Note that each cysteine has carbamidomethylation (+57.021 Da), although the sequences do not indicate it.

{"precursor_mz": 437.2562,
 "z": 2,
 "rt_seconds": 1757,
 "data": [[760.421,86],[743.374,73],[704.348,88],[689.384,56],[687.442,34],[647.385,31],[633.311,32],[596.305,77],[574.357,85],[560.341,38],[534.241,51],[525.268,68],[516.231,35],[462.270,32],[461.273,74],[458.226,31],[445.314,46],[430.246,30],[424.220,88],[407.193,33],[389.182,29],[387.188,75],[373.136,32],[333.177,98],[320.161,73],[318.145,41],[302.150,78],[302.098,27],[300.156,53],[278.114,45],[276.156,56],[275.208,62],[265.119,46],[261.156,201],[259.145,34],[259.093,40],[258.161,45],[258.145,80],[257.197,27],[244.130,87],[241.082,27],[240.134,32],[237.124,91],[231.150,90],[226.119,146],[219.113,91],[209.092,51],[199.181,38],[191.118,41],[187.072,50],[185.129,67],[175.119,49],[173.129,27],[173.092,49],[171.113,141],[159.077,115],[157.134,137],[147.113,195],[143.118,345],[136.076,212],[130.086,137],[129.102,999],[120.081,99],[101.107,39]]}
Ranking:
1. LAEDGLKK (confidence 0.90)
Molecular formula: C38H68N10O13 | Explained intensity: 34% | Bonds covered: 6 of 7 | Observed mass: 872.498 Da | Order taken from the database: G5-L6
Annotation: {"101.107": "Imm-K", "129.102": "y1-H2O", "130.086": "y1-NH3", "147.113": "y1", "157.134": "a2", "185.129": "b2", "257.197": "y2-H2O", "275.208": "y2", "445.314": "y4", "560.341": "y5", "689.384": "y6", "760.421": "y7"}
Another precursor seems to contribute: DAIIKGEK/2 at m/z 437.26, with b2 187.072, y2 276.156, b3 300.156, y3 333.177, y4 461.273, y5 574.357, y6 687.442

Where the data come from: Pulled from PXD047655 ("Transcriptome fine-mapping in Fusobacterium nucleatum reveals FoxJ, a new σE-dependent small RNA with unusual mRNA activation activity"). The biological material was derived from Fusobacterium nucleatum subsp. nucleatum ATCC 23726. Recorded for this sample: strain: ATCC 23726; material: cells; genome: NZ_CP028109.1. Peptides were generated by digestion with trypsin. Instrument: Orbitrap Fusion, HCD.